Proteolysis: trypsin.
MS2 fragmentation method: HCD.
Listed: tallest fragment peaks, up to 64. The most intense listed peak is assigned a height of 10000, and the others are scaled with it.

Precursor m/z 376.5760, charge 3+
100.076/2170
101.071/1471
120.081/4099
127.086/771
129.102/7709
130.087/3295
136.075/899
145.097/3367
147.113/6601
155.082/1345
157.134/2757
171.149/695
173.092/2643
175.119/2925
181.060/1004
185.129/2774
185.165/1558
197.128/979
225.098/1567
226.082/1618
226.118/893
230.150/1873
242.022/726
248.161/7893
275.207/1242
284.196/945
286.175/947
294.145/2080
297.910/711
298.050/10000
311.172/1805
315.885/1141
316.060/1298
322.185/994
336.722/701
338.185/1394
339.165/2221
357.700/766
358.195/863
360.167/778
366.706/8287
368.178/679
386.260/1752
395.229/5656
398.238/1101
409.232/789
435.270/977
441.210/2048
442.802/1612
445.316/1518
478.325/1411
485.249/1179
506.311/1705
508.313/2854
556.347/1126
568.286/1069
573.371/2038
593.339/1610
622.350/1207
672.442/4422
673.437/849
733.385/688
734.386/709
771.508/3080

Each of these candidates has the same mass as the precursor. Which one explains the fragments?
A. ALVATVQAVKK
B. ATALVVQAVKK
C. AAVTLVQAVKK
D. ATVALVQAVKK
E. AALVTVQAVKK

Choice B, ATALVVQAVKK.

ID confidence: 0.99
Fragment annotation:
ion	m/z
imm Q	101.07
y1-H2O	129.10
y1-NH3	130.09
a2	145.10
y1	147.11
b2-H2O	155.08
b2	173.09
b3-H2O	226.12
y2	275.21
int. ALV	284.20
int. TAL	286.18
y6++	336.72
y7++	386.26
int. VVQA	398.24
y8++	442.80
y4	445.32
y9++	478.33
y5-NH3	556.35
y5	573.37
y6	672.44
y7	771.51